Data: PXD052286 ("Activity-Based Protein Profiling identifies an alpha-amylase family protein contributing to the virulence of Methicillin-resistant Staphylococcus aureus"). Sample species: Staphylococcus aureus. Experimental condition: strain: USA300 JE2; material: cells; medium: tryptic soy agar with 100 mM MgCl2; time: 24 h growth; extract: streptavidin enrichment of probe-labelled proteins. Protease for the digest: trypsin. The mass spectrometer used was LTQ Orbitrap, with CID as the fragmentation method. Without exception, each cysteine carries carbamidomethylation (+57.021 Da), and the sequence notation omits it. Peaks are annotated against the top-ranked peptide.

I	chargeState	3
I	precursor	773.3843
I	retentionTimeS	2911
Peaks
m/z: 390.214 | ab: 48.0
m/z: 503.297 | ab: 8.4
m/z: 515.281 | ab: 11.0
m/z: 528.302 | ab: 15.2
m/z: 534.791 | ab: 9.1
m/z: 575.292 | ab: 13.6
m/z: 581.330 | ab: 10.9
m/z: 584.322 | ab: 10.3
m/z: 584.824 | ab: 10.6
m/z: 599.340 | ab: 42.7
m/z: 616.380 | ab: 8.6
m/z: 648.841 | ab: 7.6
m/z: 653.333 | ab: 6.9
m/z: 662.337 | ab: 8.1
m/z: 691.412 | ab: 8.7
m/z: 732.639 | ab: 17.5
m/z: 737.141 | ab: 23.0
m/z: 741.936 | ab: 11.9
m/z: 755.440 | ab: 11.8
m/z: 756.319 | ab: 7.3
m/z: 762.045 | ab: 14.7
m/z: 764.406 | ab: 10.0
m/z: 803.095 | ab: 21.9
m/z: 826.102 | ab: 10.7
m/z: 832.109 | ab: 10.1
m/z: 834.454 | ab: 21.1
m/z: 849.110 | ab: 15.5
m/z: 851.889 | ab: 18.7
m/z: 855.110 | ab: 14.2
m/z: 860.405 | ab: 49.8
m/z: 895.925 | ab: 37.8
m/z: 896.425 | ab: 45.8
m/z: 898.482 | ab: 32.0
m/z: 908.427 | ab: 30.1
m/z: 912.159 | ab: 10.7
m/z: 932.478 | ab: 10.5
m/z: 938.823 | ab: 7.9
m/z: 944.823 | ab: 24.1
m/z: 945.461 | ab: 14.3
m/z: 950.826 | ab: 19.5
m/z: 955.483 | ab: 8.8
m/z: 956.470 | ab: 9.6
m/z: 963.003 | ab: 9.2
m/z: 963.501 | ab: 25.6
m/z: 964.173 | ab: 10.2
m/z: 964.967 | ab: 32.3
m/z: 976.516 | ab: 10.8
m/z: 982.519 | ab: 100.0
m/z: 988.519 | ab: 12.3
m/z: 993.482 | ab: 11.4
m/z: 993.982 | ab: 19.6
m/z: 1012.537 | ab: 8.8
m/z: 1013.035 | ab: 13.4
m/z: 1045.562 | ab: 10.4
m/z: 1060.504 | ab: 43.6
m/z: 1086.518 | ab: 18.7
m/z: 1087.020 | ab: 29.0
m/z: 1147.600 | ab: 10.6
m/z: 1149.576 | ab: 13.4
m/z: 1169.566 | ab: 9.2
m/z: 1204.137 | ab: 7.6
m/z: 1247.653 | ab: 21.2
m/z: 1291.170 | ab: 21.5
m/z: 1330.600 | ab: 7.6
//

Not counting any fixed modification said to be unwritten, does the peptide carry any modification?
Yes, modified as follows: oxidation on M15.

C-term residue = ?
Lysine, symbol K.

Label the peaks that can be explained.
y(3) = 390.214 | y(4) = 503.297 | y(5) = 616.380 | y(7) = 834.454 | y(8) = 963.501 | y(9) = 1149.576 | y(9)++ = 575.292 | y(14)++ = 860.405 | y(15)++ = 895.925 | y(16)++ = 945.461 | y(18)++ = 1060.504 | b(5) = 528.302 | b(6) = 599.340 | b(11) = 1169.566 | y(14)-NH3++ = 851.889 | b(6)-H2O = 581.330 | y(15)++ isotope = 896.425

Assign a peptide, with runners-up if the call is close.
VVTEVAPTDEQWEAM[Oxidation]LLGWK
Reliability: 0.99
Competing matches: none

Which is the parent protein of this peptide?
Bifunctional purine biosynthesis protein PurH (purH, P67543), residues 369 to 388.

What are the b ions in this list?
b5, b6 and b11.

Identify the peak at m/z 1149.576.
m/z 1149.576 corresponds to y(9), i.e. the last 9 residues (WEAMLLGWK), charge 1+.

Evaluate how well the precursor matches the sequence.
From the calculated m/z, 773.3840, an error of +0.4 ppm follows.